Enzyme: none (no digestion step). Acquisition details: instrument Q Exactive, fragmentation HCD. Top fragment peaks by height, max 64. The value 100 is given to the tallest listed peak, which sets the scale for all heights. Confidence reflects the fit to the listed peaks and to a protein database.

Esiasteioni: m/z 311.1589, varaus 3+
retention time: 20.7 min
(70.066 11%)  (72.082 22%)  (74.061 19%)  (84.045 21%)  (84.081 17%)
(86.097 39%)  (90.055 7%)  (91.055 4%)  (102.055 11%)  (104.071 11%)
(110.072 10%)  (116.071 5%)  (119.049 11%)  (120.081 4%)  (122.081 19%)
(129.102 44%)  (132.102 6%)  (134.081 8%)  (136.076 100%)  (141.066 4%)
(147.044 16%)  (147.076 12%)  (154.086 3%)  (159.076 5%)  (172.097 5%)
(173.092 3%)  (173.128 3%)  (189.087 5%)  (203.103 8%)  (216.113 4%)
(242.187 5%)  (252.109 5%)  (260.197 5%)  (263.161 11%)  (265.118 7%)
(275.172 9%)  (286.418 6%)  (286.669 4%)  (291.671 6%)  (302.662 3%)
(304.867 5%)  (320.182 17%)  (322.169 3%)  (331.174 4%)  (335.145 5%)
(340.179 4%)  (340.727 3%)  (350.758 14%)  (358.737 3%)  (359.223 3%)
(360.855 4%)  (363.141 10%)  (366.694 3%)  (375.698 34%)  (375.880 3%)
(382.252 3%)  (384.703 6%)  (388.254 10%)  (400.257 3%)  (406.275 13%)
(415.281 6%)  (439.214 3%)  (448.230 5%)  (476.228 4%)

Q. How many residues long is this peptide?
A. Number of residues: 9.

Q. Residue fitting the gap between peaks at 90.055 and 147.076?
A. A residue mass of 57.021, that of glycine (G), matches the observed gap of 57.021.

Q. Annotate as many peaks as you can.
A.
* 84.05 = imm E-18
* 84.08 = imm K-17
* 86.10 = imm L/I
* 90.06 = y(1)
* 102.06 = imm E
* 110.07 = imm H
* 136.08 = imm Y
* 147.08 = y(2)
* 242.19 = internal IK
* 252.11 = internal GGH
* 263.16 = y(5)(2+)
* 265.12 = a(2)
* 275.17 = y(3)
* 291.67 = y(6)(2+)
* 320.18 = y(7)(2+)
* 375.70 = y(8)-18(2+)
* 384.70 = y(8)(2+)
* 388.25 = y(4)

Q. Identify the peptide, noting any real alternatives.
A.
- YEGGHIKGA	99%

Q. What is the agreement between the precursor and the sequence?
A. By calculation the m/z is 311.1593, which means an error of -1.1 ppm.

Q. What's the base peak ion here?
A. The peak at m/z 136.076 is assigned to imm Y, which represents the immonium ion of tyrosine.

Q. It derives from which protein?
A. M-phase inducer phosphatase 1 (CDC25A, P30304), residues 391 to 399.